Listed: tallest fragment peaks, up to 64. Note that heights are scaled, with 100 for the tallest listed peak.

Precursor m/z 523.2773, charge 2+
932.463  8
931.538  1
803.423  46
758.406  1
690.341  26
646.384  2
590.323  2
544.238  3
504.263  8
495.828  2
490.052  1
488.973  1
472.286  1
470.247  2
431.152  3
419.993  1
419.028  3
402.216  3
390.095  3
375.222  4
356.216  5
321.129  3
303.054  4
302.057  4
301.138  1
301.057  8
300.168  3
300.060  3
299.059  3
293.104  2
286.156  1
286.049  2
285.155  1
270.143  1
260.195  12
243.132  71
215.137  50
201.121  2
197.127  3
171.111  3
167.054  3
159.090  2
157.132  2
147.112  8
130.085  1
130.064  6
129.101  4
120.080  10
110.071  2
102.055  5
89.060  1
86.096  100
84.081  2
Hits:
1. LEIWEDLK, 0.99
Modified residues: none
Chemical formula: C49H76N10O15
Monoisotopic mass: 1044.5492 Da
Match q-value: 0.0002
Protein match: Peroxisomal biogenesis factor 3 (PEX3, P56589)
Position in protein: 101-108
Organism: Homo sapiens
Precursor neutral mass: 1044.540 Da
Residues the ladder does not order: none
What each peak is:
* 84.08 = imm(K-NH3)
* 86.10 = imm(L/I)
* 102.06 = imm(E)
* 129.10 = y1-H2O
* 130.09 = y1-NH3
* 147.11 = y1
* 159.09 = imm(W)
* 215.14 = a2
* 243.13 = b2
* 260.20 = y2
* 300.17 = internal IW
* 356.22 = b3
* 375.22 = y3
* 402.22 = y6++
* 431.15 = internal WED
* 504.26 = y4
* 544.24 = internal IWED
* 690.34 = y5
* 803.42 = y6
* 932.46 = y7

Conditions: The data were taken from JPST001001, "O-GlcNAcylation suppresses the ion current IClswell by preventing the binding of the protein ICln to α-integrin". Sample source (organism): Homo sapiens. Proteins were digested with trypsin. Instrument of acquisition: Q Exactive.